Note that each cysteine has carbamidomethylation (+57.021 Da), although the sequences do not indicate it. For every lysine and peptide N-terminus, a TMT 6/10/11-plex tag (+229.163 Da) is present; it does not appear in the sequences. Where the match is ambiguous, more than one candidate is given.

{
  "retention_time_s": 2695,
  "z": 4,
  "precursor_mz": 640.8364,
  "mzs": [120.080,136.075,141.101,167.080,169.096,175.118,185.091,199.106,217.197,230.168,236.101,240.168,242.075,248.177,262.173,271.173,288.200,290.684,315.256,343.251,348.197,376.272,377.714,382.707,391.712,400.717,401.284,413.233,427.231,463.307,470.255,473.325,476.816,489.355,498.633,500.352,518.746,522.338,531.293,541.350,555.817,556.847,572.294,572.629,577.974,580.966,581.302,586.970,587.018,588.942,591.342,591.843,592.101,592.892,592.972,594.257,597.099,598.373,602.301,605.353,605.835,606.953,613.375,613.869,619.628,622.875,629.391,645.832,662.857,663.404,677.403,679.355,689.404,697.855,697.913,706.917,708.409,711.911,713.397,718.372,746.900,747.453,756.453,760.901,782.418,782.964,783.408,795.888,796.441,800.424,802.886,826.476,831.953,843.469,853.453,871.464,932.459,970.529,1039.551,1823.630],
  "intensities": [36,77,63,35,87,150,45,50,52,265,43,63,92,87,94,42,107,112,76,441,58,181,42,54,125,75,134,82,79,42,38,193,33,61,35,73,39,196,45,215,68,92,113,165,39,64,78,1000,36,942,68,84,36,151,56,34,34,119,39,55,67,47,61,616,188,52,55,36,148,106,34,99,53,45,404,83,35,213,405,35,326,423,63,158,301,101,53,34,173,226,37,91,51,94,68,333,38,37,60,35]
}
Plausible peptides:
* LPTGDSAVS(ph)VNS(ph)GKEVILR [very strong, 99%]
Molecular formula: C99[13C]8H186N26[15N]2O39P2
Bonds covered: 15 of 18
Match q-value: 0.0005
From protein: Uncharacterized protein si:ch211-106k21.5 isoform X1 (si:ch211-106k21.5, A0A8M1Q782)
Position in protein: 282-300
Taxon: Danio rerio
Residues the ladder does not order: P2-T3, S9-V10, G13-K14
What each peak is:
| m/z | ion |
|---|---|
| 175.118 | y1 |
| 230.168 | intact tag |
| 271.173 | y2-NH3 |
| 288.200 | y2 |
| 315.256 | a1 |
| 343.251 | b1 |
| 401.284 | y3 |
| 500.352 | y4 |
| 522.338 | y7^2 |
| 541.350 | b3 |
| 556.847 | y8-H3PO4^2 |
| 598.373 | b4 |
| 605.835 | y8^2 |
| 613.869 | y9-H3PO4^2 |
| 629.391 | y5 |
| 662.857 | y9^2 |
| 663.404 | y10-H3PO4^2 |
| 713.397 | b5 |
| 746.900 | y11-H3PO4^2 |
| 782.418 | b6-H2O |
| 795.888 | y11^2 |
| 796.441 | y12-H3PO4^2 |
| 800.424 | b6 |
| 831.953 | y13-H3PO4^2 |
| 843.469 | a7 |
| 853.453 | b7-H2O |
| 871.464 | b7 |
| 970.529 | b8 |
| 1039.551 | b9-H3PO4 |

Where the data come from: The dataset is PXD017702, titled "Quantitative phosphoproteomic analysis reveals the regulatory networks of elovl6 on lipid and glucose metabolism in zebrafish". Organism: Danio rerio. The sample was digested using trypsin. Peptides were fragmented with HCD and the spectra were recorded on Q Exactive Plus.